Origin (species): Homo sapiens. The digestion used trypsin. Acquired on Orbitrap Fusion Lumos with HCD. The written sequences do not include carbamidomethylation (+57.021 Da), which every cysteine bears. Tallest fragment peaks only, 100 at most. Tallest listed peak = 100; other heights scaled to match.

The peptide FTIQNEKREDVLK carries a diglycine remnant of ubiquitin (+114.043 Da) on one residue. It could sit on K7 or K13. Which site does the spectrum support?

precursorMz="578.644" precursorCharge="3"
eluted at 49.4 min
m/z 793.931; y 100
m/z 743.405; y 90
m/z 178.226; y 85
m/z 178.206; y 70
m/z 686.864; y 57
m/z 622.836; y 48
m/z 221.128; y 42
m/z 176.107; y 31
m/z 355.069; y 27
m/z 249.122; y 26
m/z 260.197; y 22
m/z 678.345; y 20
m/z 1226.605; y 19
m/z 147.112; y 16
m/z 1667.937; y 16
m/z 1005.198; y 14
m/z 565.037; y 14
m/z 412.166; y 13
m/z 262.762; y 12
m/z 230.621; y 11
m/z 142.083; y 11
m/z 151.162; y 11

The observation of y(1) at 147.112 and y(2) at 260.197 is consistent with K7 and inconsistent with K13. It is on K7, making the peptide FTIQNEK[+114.0429]REDVLK.

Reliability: 98%
Annotation:
y(1): 147.112
a(2): 221.128
b(2): 249.122
y(2): 260.197
y(9)(2+): 622.836
y(10)-NH3(2+): 678.345
y(10)(2+): 686.864
y(11)(2+): 743.405
y(12)(2+): 793.931